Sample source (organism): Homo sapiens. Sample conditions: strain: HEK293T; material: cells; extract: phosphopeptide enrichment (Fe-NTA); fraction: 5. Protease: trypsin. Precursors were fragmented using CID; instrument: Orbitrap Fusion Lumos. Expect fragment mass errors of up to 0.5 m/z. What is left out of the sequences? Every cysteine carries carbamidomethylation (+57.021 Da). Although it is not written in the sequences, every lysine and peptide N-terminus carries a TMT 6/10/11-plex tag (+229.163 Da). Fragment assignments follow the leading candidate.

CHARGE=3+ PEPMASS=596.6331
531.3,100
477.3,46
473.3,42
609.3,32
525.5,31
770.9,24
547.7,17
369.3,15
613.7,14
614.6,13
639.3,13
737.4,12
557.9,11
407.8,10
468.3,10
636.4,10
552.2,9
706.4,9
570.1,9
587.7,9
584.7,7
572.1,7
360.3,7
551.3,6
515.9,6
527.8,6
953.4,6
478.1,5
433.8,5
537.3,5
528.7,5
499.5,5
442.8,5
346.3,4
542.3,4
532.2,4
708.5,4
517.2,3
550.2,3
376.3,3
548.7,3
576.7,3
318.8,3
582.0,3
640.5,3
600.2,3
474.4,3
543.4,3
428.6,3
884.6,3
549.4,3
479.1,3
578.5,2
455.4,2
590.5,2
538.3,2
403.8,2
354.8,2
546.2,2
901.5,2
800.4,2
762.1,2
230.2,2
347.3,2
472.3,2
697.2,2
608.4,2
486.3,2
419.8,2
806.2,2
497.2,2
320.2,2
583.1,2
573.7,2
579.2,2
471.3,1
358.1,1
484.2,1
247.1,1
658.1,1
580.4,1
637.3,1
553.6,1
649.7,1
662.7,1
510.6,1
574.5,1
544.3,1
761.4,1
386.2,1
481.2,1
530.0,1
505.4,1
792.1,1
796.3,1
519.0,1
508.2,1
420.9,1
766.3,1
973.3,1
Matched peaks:
477.3,b7-H3PO4++
473.3,y2
609.3,b9-H3PO4++
369.3,y4++
639.3,y4-H3PO4
737.4,y4
468.3,y9+++
636.4,b4
360.3,b5-H3PO4++
527.8,y7-H3PO4++
433.8,b6-H3PO4++
499.5,b3
542.3,y3-H3PO4
376.3,y1
474.4,y2 13C
637.3,b4 13C
Possible identities:
* GVLHT(ph)FSPS(ph)PK	0.70
* GVLHTFS(ph)PS(ph)PK	0.25
Same sequence; the site is what is uncertain.
Protein: Transcriptional repressor p66-alpha (GATAD2A, Q86YP4)
Location: 540-550
Taxon: Homo sapiens
Precursor neutral mass: 1786.877 Da